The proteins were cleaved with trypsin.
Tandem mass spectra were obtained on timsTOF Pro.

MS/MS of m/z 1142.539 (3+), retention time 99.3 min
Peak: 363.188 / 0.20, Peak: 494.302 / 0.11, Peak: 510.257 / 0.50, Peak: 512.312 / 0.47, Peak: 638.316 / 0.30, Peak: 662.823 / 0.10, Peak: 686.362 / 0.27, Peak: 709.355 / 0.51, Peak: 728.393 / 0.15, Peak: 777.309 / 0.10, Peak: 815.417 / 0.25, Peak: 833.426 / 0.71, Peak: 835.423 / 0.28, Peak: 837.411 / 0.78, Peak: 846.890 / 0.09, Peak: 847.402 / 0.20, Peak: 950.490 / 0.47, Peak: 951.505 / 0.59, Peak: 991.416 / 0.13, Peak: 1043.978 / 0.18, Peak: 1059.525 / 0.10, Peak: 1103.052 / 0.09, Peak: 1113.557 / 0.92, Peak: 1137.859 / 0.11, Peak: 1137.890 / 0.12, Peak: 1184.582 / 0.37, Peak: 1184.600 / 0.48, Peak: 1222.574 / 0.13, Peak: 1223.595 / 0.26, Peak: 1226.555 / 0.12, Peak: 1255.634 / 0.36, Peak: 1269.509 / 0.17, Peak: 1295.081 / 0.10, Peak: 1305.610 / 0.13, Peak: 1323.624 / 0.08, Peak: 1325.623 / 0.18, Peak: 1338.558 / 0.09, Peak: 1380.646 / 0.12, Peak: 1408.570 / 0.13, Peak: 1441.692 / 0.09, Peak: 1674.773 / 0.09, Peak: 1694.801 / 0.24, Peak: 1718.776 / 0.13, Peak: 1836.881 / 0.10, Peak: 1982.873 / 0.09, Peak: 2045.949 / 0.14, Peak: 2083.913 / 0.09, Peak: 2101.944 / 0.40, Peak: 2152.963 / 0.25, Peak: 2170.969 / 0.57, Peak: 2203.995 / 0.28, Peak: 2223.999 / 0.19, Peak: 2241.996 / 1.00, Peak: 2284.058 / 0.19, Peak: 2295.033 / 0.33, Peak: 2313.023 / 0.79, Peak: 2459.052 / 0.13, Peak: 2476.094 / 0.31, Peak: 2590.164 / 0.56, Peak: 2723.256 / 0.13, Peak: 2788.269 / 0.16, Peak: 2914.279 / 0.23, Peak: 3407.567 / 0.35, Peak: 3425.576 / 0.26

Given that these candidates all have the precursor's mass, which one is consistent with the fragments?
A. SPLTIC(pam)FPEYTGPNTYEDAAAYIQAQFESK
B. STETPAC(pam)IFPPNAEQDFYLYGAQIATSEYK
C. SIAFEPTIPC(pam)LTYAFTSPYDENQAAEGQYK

Candidate A.

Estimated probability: 0.99
Fragment assignments: {"363.188": "y3", "494.302": "b5-H2O", "510.257": "y4", "512.312": "b5", "638.316": "y5", "686.362": "b6", "709.355": "y6", "815.417": "b7-H2O", "833.426": "b7", "837.411": "y7", "950.490": "y8", "1059.525": "b9", "1113.557": "y9", "1184.600": "y10", "1222.574": "b10", "1255.634": "y11", "1305.610": "b11-H2O", "1323.624": "b11", "1380.646": "b12", "1441.692": "y13", "1674.773": "b15-H2O", "2045.949": "y18", "2152.963": "b19-H2O", "2170.969": "b19", "2203.995": "y20", "2223.999": "b20-H2O", "2241.996": "b20", "2295.033": "b21-H2O", "2313.023": "b21", "2459.052": "b22-NH3", "2476.094": "b22", "2723.256": "y24-NH3", "2788.269": "b25", "2914.279": "y25", "3425.576": "precursor"}